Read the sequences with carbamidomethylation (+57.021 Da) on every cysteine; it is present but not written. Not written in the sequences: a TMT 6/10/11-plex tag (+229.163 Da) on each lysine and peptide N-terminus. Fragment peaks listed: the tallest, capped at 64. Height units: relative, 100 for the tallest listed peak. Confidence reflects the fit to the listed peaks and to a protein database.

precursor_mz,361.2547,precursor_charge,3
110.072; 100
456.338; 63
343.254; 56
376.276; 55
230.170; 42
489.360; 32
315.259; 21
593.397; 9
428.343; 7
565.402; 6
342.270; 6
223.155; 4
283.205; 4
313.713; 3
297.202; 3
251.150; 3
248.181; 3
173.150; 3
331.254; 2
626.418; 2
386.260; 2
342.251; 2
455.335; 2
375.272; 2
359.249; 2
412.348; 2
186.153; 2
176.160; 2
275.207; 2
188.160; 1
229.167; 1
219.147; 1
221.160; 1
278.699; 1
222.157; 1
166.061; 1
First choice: unknown

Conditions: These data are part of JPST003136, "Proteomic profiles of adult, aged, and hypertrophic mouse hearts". The sample analysed here came from Mus musculus. Left ventricles homogenized and sonicated, trypsin digested, TMT 10-plex labelled, high-pH reversed-phase fractionated; nanoLC on Easy-nLC, 120 min gradient, Q-Exactive HF DDA top 15. Recorded for this sample: strain: C57BL/6J; material: heart left ventricle. The protease used was trypsin. The technique used to fragment the peptides was HCD.